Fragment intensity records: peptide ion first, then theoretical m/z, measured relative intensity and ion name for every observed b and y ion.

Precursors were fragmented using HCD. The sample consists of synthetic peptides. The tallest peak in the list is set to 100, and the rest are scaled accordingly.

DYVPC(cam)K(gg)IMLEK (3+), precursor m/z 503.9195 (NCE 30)
147.113,"15" (y1)
276.155,"7" (y2)
279.098,"38" (b2)
378.166,"4" (b3)
389.239,"7" (y3)
438.255,"2" (y6^2+)
520.280,"12" (y4)
566.796,"100" (y8^2+)
616.331,"18" (y9^2+)
633.364,"7" (y5)
875.502,"6" (y6)
1035.533,"8" (y7)
1132.585,"2" (y8)

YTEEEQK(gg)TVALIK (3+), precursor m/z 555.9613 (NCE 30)
147.113,"70" (y1)
260.197,"55" (y2)
265.118,"49" (b2)
373.281,"30" (y3)
394.161,"6" (b3)
443.790,"22" (y7^2+)
444.318,"63" (y4)
507.819,"11" (y8^2+)
523.203,"11" (b4)
543.386,"43" (y5)
572.340,"10" (y9^2+)
636.862,"17" (y10^2+)
644.434,"100" (y6)
652.246,"10" (b5)
701.383,"32" (y11^2+)
751.907,"65" (y12^2+)
780.305,"10" (b6)
886.572,"32" (y7)
1014.631,"12" (y8)
1143.673,"8" (y9)
1272.716,"6" (y10)

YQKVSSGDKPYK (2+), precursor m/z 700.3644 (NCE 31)
147.113,"8" (y1)
292.129,"89" (b2)
310.176,"8" (y2)
407.229,"48" (y3)
420.224,"20" (b3)
490.756,"2" (y9^2+)
519.293,"53" (b4)
535.324,"38" (y4)
554.803,"71" (y10^2+)
606.325,"8" (b5)
618.833,"15" (y11^2+)
627.312,"4" (b11^2+)
650.351,"3" (y5)
693.357,"3" (b6)
707.372,"12" (y6)
794.404,"20" (y7)
865.405,"13" (b8)
881.436,"100" (y8)
980.505,"84" (y9)
993.500,"13" (b9)
1108.600,"67" (y10)
1253.616,"4" (b11)

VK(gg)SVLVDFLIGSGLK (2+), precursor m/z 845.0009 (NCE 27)
147.113,"3" (y1)
317.218,"4" (y3)
342.214,"30" (b2)
429.246,"15" (b3)
461.272,"18" (y5)
528.314,"10" (b4)
574.356,"4" (y6)
641.398,"14" (b5)
687.440,"4" (y7)
740.466,"10" (b6)
795.467,"21" (y14^2+)
834.508,"4" (y8)
949.535,"29" (y9)
1002.562,"5" (b8)
1048.604,"34" (y10)
1115.646,"8" (b9)
1161.688,"43" (y11)
1228.730,"5" (b10)
1260.756,"24" (y12)
1347.788,"100" (y13)

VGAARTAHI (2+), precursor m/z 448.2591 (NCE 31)
132.102,"7" (y1)
157.097,"16" (b2)
228.134,"4" (b3)
269.161,"24" (y2)
340.198,"2" (y3)
370.214,"7" (y7^2+)
382.712,"40" (b8^2+)
398.725,"31" (y8^2+)
455.272,"4" (b5)
556.320,"8" (b6)
597.347,"5" (y5)
627.357,"79" (b7)
668.384,"14" (y6)
739.421,"24" (y7)
764.416,"31" (b8)
796.442,"100" (y8)

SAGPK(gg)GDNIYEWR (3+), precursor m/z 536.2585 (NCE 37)
159.076,"21" (b2)
175.119,"18" (y1)
216.098,"5" (b3)
361.198,"59" (y2)
490.241,"37" (y3)
555.289,"4" (b5)
612.310,"1" (b6)
653.304,"100" (y4)
696.339,"7" (y10^2+)
727.337,"5" (b7)
766.388,"10" (y5)
841.380,"8" (b8)
880.431,"7" (y6)
954.464,"2" (b9)
995.458,"3" (y7)
1052.480,"16" (y8)
1294.617,"3" (y9)

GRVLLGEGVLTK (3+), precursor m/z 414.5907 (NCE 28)
147.113,"13" (y1)
214.130,"7" (b2)
230.660,"2" (y4^2+)
248.160,"34" (y2)
270.187,"5" (b5^2+)
298.698,"2" (b6^2+)
313.198,"20" (b3)
361.245,"38" (y3)
426.282,"100" (b4)
460.313,"7" (y4)
517.334,"70" (y5)
539.366,"37" (b5)
596.388,"40" (b6)
646.377,"17" (y6)
703.398,"74" (y7)
725.430,"8" (b7)
782.452,"15" (b8)
816.483,"5" (y8)
881.520,"3" (b9)

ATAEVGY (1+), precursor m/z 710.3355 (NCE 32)
173.092,"38" (b2)
182.081,"17" (y1)
239.103,"29" (y2)
244.129,"12" (b3)
338.171,"22" (y3)
373.172,"100" (b4)

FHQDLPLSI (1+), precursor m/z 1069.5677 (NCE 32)
219.134,"3" (y2)
285.135,"89" (b2)
413.193,"38" (b3)
429.271,"24" (y4)
528.220,"100" (b4)
542.355,"7" (y5)
641.304,"88" (b5)
738.357,"9" (b6)
785.440,"2" (y7)
851.441,"8" (b7)
922.499,"4" (y8)
938.473,"6" (b8)

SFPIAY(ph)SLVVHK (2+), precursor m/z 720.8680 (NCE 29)
147.113,"2" (y1)
235.108,"8" (b2)
284.172,"5" (y2)
332.160,"3" (b3)
383.240,"4" (y3)
482.309,"2" (y4)
498.749,"2" (y8^2+)
555.291,"2" (y9^2+)
603.818,"100" (y10^2+)
677.352,"2" (y11^2+)
682.425,"3" (y6)
925.454,"6" (y7)
996.491,"21" (y8)
1109.575,"5" (y9)
1206.628,"12" (y10)

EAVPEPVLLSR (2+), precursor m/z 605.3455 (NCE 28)
175.119,"1" (y1)
201.087,"78" (b2)
262.151,"3" (y2)
300.155,"17" (b3)
342.724,"28" (y6^2+)
375.235,"3" (y3)
455.771,"100" (y8^2+)
488.319,"4" (y4)
505.306,"13" (y9^2+)
587.388,"1" (y5)
684.440,"43" (y6)
813.483,"4" (y7)
910.536,"76" (y8)
1009.604,"2" (y9)

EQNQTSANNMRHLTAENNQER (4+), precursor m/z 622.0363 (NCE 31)
175.119,"47" (y1)
258.108,"28" (b2)
273.635,"4" (y4^2+)
304.162,"29" (y2)
330.657,"5" (y5^2+)
372.151,"5" (b3)
432.220,"39" (y3)
481.220,"5" (y8^2+)
546.263,"55" (y4)
576.273,"11" (y14^3+)
599.952,"18" (y15^3+)
606.292,"12" (y10^2+)
609.280,"20" (b16^3+)
628.963,"59" (y16^3+)
660.306,"87" (y5)
662.645,"100" (y17^3+)
684.342,"27" (y11^2+)
705.331,"13" (y18^3+)
706.310,"10" (b12^2+)
743.346,"31" (y19^3+)
749.863,"22" (y12^2+)
789.349,"49" (y6)
806.884,"34" (y13^2+)
860.386,"72" (y7)
863.906,"59" (y14^2+)
899.424,"64" (y15^2+)
913.416,"6" (b16^2+)
942.940,"98" (y16^2+)
961.433,"84" (y8)
993.464,"84" (y17^2+)
1074.517,"8" (y9)